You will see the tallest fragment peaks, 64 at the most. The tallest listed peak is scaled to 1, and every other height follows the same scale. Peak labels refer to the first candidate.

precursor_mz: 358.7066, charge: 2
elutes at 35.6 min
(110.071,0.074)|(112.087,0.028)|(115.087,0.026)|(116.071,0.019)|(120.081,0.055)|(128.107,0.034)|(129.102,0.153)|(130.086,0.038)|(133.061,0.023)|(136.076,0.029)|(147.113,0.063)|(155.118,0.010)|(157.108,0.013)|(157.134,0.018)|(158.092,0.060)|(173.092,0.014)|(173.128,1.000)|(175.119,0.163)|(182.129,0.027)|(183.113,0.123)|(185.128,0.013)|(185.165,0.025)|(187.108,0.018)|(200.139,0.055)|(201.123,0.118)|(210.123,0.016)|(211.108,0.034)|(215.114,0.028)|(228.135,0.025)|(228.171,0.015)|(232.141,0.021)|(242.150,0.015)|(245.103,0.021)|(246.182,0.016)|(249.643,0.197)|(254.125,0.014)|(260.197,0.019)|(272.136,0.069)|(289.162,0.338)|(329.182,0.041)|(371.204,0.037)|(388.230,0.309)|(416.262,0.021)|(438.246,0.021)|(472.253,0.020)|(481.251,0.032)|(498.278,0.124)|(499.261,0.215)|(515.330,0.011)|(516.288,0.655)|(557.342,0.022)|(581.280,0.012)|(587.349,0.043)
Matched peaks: 175.12: y1 | 232.14: y2 | 289.16: y3 | 388.23: y4 | 516.29: y5 | 201.12: b2 | 329.18: b3 | 157.11: y1-H2O | 158.09: y1-NH3 | 215.11: y2-NH3 | 272.14: y3-NH3 | 371.20: y4-NH3 | 499.26: y5-NH3 | 183.11: b2-H2O | 173.13: a2 | 200.14: int(QV-CO) | 228.14: int(QV) | 242.15: int(LQ) | 112.09: immonium R-NH3
Suggested sequence: SLQVGGR, probability 45% or SIQVGGR, probability 45%
Leucine and isoleucine cannot be told apart here.

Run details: The proteins underwent trypsin digestion. The instrument in this experiment was Orbitrap Exploris 480; ions were fragmented by HCD.